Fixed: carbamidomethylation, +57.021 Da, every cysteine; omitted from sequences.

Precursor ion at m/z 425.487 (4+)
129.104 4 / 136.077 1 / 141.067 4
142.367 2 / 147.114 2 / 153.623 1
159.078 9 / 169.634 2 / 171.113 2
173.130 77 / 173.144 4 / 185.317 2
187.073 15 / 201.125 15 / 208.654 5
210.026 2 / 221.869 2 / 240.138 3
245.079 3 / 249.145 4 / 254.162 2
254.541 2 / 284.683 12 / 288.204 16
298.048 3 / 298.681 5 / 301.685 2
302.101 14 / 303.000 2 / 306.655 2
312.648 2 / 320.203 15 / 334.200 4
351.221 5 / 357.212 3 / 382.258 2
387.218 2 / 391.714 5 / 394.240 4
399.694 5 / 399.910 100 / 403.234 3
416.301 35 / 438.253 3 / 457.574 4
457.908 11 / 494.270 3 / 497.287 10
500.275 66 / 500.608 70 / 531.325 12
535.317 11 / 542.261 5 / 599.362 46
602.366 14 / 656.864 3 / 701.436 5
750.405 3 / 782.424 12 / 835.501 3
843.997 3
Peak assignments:
  399.910 y10³⁺
  173.130 a2
  500.608 y13³⁺ iso1
  500.275 y13³⁺
  599.362 y10²⁺
  416.301 y3
  187.073 internal GE
  201.125 b2
  302.101 internal GED
  602.366 y5
  531.325 y4
  497.287 internal DPRK
  159.078 internal GE-CO
  701.436 y6
  208.654 y3²⁺
  351.221 y6²⁺
  129.104 y1-H2O
  438.253 y11³⁺
  245.079 internal ED
  240.138 b3-H2O
  301.685 y5²⁺
  147.114 y1
  382.258 internal PRK
  254.162 internal PR
  171.113 internal LG
Putative peptide: SLGEDPRKDVADIRK (99%)
Modifications: none | Molecular formula: C71H123N23O25 | Monoisotopic mass: 1697.9060 Da | Share of listed intensity explained: 76% | Bond coverage: 8 of 14 | Protein: tRNA wybutosine-synthesizing protein 5 (TYW5, A2RUC4) | Organism: Homo sapiens | Observed mass: 1697.919 Da

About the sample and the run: Species of origin: Homo sapiens. Digestion enzyme: trypsin. The technique used to fragment the peptides was HCD.